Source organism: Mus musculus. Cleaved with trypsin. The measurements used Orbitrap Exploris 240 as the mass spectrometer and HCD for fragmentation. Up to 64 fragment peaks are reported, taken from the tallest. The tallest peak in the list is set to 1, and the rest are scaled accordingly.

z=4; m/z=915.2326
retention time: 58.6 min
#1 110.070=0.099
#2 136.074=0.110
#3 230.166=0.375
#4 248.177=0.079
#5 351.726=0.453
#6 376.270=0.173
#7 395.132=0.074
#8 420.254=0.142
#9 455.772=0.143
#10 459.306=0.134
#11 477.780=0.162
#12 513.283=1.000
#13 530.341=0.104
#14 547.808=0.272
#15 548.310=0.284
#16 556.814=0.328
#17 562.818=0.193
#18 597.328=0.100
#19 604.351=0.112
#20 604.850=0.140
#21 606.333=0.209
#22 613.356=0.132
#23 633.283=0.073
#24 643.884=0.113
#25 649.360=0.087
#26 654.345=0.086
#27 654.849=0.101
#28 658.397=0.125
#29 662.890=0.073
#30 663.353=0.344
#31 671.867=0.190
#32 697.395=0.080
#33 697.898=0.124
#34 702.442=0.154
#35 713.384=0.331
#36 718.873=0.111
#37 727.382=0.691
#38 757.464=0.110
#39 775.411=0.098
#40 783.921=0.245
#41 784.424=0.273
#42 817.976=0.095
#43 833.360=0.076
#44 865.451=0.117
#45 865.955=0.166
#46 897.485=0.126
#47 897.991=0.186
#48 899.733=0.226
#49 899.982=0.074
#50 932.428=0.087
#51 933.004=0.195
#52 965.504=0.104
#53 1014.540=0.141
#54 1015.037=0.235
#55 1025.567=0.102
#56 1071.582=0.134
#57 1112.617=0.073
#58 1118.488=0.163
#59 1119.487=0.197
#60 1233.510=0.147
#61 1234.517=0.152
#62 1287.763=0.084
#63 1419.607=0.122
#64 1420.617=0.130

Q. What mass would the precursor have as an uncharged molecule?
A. Taking the proton mass 1.00728 off the m/z and then multiplying by 4 gives 3656.901 Da.

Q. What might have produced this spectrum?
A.
* (+229.16)-K(+229.16)DHADVSNQLYAC(+57.02)YAIGK(+229.16)DVQAM(+15.99)K(+229.16)	very high, 99%

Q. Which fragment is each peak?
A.
m/z 110.070: immonium H
m/z 136.074: immonium Y
m/z 230.166: tag ion
m/z 351.726: b(2)^2+
m/z 376.270: y(1)
m/z 395.132: internal YAC(+57.02)
m/z 420.254: b(3)^2+
m/z 455.772: b(4)^2+
m/z 459.306: y(2)-CH4SO
m/z 513.283: b(5)^2+
m/z 530.341: y(3)-CH4SO
m/z 562.818: b(6)^2+
m/z 597.328: b(7)-H2O^2+
m/z 606.333: b(7)^2+
m/z 654.345: b(8)-H2O^2+
m/z 654.849: b(8)-H2O^2+ iso1
m/z 658.397: y(4)-CH4SO
m/z 663.353: b(8)^2+
m/z 702.442: b(2)
m/z 718.873: b(9)-NH3^2+
m/z 727.382: b(9)^2+
m/z 757.464: y(5)-CH4SO
m/z 775.411: b(10)-NH3^2+
m/z 783.921: b(10)^2+
m/z 784.424: b(10)^2+ iso1
m/z 865.451: b(11)^2+
m/z 865.955: b(11)^2+ iso1
m/z 1025.567: b(5)